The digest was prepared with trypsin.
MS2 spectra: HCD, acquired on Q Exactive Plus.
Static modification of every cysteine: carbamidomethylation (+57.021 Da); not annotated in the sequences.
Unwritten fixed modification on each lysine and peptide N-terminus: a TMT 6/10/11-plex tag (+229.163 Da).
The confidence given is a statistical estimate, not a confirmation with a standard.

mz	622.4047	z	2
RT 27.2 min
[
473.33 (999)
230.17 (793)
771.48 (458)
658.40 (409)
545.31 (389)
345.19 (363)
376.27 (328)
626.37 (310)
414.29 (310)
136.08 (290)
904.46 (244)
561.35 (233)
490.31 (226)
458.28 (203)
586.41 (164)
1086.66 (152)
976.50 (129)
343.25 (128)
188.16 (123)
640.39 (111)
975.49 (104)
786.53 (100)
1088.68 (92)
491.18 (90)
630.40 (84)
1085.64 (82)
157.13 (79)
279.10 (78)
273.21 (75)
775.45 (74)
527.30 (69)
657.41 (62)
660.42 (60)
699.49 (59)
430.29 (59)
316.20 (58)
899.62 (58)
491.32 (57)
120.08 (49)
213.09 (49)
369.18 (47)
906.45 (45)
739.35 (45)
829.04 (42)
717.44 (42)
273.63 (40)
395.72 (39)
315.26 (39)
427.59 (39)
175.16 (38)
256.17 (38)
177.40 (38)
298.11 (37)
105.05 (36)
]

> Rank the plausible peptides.
* DLSILPK (confidence 0.99)

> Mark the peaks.
whole tag 230.17, b1 345.19, y1 376.27, a2 430.29, b2 458.28, y2 473.33, b3-H2O 527.30, b3 545.31, y3 586.41, a4 630.40, b4-H2O 640.39, b4 658.40, y4 699.49, b5 771.48, y5 786.53

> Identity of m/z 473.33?
Identity of m/z 473.33: y2 - the last 2 residues (PK), charge 1+.